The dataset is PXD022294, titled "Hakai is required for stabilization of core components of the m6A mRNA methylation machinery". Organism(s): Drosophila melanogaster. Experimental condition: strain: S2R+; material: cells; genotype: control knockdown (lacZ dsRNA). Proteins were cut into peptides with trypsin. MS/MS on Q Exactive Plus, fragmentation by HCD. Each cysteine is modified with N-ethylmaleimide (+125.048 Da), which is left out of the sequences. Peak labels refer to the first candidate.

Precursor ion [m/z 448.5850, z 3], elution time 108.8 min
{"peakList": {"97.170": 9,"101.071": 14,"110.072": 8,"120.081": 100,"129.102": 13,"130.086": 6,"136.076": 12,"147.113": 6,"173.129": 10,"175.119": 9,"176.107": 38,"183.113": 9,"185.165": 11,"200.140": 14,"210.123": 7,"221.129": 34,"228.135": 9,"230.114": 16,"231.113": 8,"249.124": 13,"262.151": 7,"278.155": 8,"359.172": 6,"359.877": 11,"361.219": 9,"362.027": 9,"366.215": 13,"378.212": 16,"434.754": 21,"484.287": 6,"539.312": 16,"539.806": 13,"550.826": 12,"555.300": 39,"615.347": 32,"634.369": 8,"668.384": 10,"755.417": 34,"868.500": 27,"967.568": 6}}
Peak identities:
175.119 → y1 +R
262.151 → y2 +S
361.219 → y3 +V
555.300 → y5 +GH
278.155 → y5^2
668.384 → y6 +I
755.417 → y7 +S
378.212 → y7^2
868.500 → y8 +L
434.754 → y8^2
967.568 → y9 +V
484.287 → y9^2
249.124 → b2 +FT
539.312 → y10-18^2
539.806 → y10-17^2
231.113 → b2-18
359.172 → b3-18
221.129 → a2
200.140 → int(QV-28)
228.135 → int(QV)
230.114 → int(TQ)
101.071 → Q immonium
110.072 → H immonium
120.081 → F immonium
Interpretation: FTQVLSIGHVSR
Match confidence: secure, 99%
Close rivals: none
Modifications: none | Chemical formula: C60H98N18O17 | Calculated monoisotopic mass: 1342.7357 Da | Precursor mass error: -1.9 ppm | Backbone bonds with an ion: 9 of 11 | Taxon: Drosophila melanogaster | Precursor neutral mass: 1342.733 Da | Residues whose order the peaks leave open: F1-T2, G8-H9